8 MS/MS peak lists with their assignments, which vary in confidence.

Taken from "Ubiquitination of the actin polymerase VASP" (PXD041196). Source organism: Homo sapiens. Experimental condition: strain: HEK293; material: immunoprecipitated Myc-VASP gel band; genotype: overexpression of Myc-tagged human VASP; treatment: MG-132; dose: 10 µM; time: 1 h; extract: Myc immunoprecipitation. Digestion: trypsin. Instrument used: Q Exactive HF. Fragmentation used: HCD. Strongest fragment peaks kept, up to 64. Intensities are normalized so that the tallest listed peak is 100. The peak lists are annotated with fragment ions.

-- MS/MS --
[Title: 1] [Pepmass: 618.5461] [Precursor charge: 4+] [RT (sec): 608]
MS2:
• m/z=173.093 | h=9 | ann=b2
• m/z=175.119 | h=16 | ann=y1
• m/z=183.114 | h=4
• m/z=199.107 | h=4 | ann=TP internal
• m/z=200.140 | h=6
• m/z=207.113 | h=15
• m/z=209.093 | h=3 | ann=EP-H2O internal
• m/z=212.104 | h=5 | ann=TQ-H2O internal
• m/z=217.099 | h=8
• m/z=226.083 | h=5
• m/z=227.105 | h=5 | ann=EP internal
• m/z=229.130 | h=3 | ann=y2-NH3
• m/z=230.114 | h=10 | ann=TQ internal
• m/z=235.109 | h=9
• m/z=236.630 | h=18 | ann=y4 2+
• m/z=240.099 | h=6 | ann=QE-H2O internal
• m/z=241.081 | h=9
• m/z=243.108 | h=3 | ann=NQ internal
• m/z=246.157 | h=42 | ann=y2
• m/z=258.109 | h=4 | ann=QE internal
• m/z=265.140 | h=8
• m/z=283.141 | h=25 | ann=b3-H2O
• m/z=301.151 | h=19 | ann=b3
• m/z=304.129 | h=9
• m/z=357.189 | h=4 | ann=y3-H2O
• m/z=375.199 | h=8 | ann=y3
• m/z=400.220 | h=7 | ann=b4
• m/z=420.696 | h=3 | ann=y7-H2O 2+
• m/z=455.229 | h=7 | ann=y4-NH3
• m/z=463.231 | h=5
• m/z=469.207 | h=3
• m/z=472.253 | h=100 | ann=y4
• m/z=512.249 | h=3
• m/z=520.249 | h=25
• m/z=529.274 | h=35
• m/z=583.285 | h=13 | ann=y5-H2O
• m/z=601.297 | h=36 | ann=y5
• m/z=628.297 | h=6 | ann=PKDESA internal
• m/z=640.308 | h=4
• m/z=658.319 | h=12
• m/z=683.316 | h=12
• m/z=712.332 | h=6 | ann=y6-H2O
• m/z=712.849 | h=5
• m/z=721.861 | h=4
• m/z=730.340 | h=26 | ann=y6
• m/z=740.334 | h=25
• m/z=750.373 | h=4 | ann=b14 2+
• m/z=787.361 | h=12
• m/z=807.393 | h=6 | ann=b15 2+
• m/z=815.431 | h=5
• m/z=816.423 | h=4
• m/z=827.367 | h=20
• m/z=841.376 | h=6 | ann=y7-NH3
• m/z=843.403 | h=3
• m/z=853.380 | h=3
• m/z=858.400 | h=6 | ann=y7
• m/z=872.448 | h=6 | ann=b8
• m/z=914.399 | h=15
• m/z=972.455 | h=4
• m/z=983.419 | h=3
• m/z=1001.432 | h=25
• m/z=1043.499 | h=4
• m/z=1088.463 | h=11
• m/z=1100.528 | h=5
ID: ATQVGEK(cam)TPKDESANQEEPEAR (very low) or ATQVGE(cam)KTPKDESANQEEPEAR (very low) or ATQVGEKTPK(cam)DESANQEEPEAR (very low) or ATQVGEKTPKDE(cam)SANQEEPEAR (very low)

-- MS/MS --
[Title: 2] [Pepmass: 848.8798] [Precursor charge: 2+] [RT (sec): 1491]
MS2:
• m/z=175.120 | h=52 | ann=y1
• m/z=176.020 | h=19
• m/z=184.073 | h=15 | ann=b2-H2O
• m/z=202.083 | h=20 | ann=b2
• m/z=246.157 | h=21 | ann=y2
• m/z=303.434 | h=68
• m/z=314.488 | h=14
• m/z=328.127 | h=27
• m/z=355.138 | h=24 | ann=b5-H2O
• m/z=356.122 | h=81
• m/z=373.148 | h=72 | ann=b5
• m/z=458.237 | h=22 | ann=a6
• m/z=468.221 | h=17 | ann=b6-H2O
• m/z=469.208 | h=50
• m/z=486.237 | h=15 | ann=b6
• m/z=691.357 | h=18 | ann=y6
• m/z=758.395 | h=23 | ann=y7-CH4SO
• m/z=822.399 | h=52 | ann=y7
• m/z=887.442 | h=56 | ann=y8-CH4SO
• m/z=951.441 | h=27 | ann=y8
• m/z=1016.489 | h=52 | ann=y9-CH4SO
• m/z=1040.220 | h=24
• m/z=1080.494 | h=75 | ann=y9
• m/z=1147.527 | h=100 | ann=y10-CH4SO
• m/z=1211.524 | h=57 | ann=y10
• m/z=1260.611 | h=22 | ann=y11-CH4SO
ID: (cam)-SGGGGLMEEMNAM(ox)LAR (low)

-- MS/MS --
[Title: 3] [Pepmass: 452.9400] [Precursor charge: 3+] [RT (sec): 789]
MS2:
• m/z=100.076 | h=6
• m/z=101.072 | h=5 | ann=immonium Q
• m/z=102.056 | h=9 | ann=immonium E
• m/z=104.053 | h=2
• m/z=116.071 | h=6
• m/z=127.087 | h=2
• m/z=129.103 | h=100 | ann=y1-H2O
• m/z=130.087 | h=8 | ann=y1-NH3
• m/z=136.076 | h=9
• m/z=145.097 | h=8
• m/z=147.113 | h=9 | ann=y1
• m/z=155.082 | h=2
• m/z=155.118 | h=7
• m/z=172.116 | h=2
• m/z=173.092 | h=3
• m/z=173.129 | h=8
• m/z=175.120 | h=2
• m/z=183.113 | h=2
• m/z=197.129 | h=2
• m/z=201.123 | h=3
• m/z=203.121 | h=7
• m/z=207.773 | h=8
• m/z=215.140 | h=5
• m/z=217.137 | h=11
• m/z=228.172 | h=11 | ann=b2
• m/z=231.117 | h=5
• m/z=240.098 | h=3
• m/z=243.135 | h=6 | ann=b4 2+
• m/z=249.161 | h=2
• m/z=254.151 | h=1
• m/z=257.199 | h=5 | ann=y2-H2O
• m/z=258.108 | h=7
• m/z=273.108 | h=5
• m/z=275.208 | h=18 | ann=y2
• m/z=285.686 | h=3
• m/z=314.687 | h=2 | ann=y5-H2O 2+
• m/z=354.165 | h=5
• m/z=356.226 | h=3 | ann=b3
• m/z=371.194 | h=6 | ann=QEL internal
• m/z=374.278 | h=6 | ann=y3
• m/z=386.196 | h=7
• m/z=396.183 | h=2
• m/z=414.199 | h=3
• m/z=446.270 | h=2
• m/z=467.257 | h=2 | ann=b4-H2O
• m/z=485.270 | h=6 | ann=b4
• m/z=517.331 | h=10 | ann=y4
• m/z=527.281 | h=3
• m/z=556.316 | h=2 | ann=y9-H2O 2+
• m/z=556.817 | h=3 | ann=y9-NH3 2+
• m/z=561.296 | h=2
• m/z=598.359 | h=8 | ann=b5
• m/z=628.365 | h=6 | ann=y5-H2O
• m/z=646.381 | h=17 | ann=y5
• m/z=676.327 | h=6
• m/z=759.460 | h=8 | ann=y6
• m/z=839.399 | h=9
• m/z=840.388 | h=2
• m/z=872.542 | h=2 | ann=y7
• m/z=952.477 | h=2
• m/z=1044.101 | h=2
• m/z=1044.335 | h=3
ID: VKQELLEE(me)VKK (fairly high) or VKQELLE(me)EVKK (very low)
Precursor error: -3.1 ppm
Cleavages seen: 9 of 10
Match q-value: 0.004
Protein: Vasodilator-stimulated phosphoprotein (VASP, P50552)
Protein's organism: Homo sapiens

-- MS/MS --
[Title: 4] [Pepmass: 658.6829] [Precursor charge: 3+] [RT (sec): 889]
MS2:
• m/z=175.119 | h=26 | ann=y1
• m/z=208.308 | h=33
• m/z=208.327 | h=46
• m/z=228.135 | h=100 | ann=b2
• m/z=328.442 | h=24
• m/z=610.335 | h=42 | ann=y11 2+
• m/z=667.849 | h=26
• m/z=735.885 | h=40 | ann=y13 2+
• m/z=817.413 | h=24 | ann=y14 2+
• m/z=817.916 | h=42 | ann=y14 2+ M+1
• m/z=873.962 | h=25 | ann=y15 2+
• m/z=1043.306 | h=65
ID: VQIYHNP(ox)TANSFRVVGR (very low)

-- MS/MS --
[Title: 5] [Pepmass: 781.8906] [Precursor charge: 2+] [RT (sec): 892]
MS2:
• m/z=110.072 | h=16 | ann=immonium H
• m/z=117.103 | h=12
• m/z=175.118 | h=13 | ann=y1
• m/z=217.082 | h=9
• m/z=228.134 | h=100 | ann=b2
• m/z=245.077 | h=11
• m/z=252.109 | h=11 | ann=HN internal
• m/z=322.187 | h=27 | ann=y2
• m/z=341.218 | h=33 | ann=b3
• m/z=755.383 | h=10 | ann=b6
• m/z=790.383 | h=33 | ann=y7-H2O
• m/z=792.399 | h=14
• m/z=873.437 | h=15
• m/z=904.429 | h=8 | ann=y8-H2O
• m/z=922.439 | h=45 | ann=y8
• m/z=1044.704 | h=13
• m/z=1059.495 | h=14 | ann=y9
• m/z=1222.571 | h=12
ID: VQIYHNP(ox)TANSFR (medium)

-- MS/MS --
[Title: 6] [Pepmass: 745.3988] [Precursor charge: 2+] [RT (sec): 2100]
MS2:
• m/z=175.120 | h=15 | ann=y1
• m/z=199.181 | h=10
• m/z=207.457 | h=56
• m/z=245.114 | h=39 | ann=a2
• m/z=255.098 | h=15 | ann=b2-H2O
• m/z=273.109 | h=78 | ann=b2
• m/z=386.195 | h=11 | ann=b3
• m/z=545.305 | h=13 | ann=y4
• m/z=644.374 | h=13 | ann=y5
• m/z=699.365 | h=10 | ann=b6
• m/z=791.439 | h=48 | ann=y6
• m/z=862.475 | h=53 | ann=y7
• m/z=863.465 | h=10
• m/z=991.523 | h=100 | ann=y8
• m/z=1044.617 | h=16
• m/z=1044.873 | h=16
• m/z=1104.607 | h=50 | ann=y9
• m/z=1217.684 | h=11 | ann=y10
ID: E(me)EIIEAFVQELR (low) or EE(me)IIEAFVQELR (low)
Protein: Vasodilator-stimulated phosphoprotein (VASP, P50552)
Protein's organism: Homo sapiens

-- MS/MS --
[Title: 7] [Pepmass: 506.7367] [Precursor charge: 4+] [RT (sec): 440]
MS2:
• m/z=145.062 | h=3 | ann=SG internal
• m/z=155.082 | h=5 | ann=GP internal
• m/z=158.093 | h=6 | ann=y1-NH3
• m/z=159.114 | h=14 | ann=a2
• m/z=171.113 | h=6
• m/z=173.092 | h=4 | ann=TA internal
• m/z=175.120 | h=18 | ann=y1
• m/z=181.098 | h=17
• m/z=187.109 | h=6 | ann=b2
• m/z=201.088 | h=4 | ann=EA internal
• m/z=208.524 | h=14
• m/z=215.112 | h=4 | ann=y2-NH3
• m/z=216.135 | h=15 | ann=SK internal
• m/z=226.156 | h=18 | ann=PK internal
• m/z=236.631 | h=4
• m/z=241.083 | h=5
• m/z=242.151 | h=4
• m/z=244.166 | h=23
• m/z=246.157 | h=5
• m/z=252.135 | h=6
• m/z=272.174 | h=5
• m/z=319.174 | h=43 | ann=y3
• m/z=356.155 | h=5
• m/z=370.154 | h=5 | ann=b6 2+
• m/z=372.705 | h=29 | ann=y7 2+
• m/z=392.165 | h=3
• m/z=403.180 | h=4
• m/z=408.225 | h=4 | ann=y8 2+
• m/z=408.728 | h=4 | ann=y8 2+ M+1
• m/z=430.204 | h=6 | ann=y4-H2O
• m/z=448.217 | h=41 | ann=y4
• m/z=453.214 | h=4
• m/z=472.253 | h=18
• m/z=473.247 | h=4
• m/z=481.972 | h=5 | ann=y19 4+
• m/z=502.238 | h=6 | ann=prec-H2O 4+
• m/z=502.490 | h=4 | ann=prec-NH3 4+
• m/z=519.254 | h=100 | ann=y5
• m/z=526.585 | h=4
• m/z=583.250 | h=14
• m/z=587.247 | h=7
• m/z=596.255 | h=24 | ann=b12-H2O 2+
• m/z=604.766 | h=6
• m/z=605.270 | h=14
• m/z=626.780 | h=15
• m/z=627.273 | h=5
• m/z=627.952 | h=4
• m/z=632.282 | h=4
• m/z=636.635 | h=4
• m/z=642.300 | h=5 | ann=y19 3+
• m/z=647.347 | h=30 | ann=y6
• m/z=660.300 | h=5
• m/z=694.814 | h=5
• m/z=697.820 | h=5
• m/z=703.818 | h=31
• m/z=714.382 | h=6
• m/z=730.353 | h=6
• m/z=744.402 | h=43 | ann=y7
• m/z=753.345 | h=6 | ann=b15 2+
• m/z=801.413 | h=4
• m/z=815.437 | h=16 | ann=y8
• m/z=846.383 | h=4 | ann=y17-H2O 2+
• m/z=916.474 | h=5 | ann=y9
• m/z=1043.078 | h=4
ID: VSKQEEASGGPTAPKAESGR, carrying a calcium ion in place of two protons (+37.947 Da) at an undetermined site (fairly high)
Protein: Vasodilator-stimulated phosphoprotein (VASP, P50552)
Protein's organism: Homo sapiens

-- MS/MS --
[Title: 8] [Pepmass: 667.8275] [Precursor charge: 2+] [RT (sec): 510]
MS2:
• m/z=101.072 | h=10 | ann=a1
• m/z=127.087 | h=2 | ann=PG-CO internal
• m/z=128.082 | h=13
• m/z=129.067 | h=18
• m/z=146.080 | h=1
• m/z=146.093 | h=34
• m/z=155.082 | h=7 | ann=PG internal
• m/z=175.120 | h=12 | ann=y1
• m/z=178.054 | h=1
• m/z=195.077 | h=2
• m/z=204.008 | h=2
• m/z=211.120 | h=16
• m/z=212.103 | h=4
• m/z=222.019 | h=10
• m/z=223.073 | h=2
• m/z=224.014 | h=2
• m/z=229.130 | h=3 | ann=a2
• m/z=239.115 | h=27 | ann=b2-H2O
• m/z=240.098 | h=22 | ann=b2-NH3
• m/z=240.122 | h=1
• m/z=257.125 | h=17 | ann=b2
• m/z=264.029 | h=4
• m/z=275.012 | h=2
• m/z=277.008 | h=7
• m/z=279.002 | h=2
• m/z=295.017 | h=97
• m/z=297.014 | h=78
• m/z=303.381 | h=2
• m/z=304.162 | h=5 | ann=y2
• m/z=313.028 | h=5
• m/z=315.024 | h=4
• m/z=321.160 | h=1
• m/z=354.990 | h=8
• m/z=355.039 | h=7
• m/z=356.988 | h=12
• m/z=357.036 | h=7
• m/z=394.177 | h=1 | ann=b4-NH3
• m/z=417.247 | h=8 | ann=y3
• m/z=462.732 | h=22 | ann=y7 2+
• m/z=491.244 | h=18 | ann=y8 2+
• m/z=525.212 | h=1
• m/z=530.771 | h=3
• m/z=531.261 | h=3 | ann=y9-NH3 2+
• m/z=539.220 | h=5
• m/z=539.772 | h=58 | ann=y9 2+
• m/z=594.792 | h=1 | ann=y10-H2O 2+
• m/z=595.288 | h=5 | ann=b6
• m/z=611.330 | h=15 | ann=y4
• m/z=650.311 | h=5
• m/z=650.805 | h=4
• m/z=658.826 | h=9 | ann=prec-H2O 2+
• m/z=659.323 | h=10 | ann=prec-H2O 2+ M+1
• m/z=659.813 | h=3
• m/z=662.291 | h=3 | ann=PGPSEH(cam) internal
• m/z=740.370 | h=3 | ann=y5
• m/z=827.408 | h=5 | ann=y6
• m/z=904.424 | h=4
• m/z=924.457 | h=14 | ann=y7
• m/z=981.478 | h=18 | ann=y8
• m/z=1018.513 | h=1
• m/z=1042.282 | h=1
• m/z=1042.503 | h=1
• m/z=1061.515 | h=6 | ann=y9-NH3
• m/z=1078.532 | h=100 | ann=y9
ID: QQPGPSEH(cam)IER (medium)